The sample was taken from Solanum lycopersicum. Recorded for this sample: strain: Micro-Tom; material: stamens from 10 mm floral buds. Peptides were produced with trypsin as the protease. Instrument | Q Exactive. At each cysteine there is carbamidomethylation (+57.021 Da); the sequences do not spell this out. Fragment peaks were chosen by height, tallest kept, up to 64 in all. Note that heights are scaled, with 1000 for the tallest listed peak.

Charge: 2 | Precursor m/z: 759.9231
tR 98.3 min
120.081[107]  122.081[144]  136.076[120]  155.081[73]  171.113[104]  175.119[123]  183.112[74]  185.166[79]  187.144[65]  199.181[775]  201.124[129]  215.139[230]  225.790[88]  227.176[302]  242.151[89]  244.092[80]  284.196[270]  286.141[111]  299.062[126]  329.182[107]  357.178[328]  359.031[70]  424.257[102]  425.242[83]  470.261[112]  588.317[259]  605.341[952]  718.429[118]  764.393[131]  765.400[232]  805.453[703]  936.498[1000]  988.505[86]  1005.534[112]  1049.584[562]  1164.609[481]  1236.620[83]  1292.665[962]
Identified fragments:
  175.119 y1 +R
  605.341 y5
  718.429 y6 +I
  805.453 y7 +S
  936.498 y8 +M
  1049.584 y9 +L
  1164.609 y10 +D
  1292.665 y12 +GA
  227.176 b2 +LL
  284.196 b3 +G
  470.261 b5 +AD
  588.317 y5-NH3
  199.181 a2
  155.081 internal PG
  171.113 internal LG
  183.112 internal SI-H2O
  201.124 internal SI
  242.151 internal LGA
  244.092 internal GAD
  357.178 internal LGAD
  136.076 immonium Y
Peptide candidates:
1) LLGADLMSIPGLYR | firm, 99%
Modified residues: none | Chemical formula: C69H115N17O19S | Precursor mass error: +2.7 ppm | Observed mass: 1517.832 Da | Order not shown by the fragments: P10-Y13